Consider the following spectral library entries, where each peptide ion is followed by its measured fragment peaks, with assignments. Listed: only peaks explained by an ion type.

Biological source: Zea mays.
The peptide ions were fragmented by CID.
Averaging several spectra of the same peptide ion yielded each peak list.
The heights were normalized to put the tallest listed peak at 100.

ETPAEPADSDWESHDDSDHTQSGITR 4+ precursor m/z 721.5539
310.132 9 b3-H2O
381.167 7 b4-H2O
528.219 8 b5
533.294 4 y5
551.256 4 y10^2
608.776 4 y11^2
624.258 8 y16^3
661.355 5 y6
664.024 72 y24^4
664.271 100 y24^4+i
717.290 9 p-NH3^4
734.815 9 y13^2
762.397 3 y7
778.324 14 y14^2
785.982 66 y21^3
828.998 7 y22^3
829.337 13 y22^3+i
842.848 8 y15^2
885.021 15 y24^3
899.461 3 y8
935.894 5 y16^2
1013.384 3 b10
1178.475 9 y21^2
Probability: 0.99